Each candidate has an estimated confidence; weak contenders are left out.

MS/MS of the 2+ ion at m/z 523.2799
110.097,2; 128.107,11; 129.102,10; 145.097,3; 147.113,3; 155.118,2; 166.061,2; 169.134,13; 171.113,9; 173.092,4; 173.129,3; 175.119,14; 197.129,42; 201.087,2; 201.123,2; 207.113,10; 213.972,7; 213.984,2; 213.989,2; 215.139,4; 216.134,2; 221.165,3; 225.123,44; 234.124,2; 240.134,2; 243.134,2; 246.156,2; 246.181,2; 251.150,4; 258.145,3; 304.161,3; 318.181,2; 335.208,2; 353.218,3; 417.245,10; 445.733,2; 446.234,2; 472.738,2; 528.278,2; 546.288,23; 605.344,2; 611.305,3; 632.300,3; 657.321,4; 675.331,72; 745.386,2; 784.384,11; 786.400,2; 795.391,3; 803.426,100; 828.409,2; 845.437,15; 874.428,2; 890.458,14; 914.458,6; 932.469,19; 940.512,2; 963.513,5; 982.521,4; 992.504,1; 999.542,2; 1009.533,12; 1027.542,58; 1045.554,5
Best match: LEKEELER
Confidence in the match: 0.99
Competing matches: n/a
Modified residues: none; Calculated monoisotopic mass: 1044.5451 Da; Intensity explained: 52%; Cleavages seen: 7 of 7; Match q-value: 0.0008; Neutral mass: 1044.545 Da; Order not shown by the fragments: none
Marked peaks: y1+ (175.119), a2+ (215.139), b2-H2O+ (225.123), int(EK-H2O) (240.134), b2+ (243.134), int(EK) (258.145), y2+ (304.161), b3-H2O+ (353.218), y3+ (417.245), y4-H2O+ (528.278), y4+ (546.288), b5-H2O+ (611.305), y5-H2O+ (657.321), y5+ (675.331), y6-NH3+ (786.400), y6+ (803.426), y7-H2O+ (914.458), y7+ (932.469), p+ (1045.554)

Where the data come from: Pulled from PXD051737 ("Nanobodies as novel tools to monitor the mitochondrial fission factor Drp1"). The sample material stems from Homo sapiens. The sample was digested using trypsin. The peptides were measured on Q Exactive HF. The peak lists were processed by MaxQuant, which moves fragments of known charge to their 1+ m/z.